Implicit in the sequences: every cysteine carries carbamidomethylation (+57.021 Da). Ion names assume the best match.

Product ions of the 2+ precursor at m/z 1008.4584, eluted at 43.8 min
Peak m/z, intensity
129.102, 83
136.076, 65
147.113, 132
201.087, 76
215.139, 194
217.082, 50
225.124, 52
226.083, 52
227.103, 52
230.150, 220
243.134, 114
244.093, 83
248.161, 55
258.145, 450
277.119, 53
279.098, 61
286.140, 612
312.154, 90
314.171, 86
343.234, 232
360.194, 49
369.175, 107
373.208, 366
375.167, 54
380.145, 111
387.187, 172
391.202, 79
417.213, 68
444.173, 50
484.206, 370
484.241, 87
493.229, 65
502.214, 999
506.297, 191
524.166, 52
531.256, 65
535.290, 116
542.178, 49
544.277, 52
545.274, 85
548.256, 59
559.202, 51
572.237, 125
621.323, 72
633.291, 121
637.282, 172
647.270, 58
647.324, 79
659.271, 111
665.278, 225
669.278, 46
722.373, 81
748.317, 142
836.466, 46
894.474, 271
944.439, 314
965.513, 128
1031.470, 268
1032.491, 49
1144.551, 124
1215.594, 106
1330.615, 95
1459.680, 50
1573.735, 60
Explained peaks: 258.145 y2-H2O, 373.208 y3, 944.439 y8, 1031.470 y9, 215.139 a2, 387.187 internal-DALS, 748.317 y6, 147.113 y1, 572.237 internal-PVDME, 1144.551 y10, 633.291 y5, 243.134 b2, 1215.594 y11, 1330.615 y12, 312.154 internal-PVD, 484.241 y4-H2O, 314.171 b3, 129.102 y1-H2O, 225.124 b2-H2O, 444.173 internal-AENE, 669.278 b6-NH3
Matches: {"ELAENEDALSPVDMEPEK": 0.99}
Modifications: none | Precursor mass error: -0.9 ppm | Bond coverage: 11 of 17 | Protein match: Neurabin-2 (PPP1R9B, Q96SB3) | Residues whose order the peaks leave open: E1-L2, E4-E6, P11-V12, M14-E15, P16-E17

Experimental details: The sample was sourced from Homo sapiens. Experimental condition: clinical group: histologically normal; time: adult; material: monocytes; extract: basic reversed-phase peptide fractionation; method: basic reversed-phase fractionation, LTQ Orbitrap Elite; fraction: 10. The spectra were recorded with HCD fragmentation.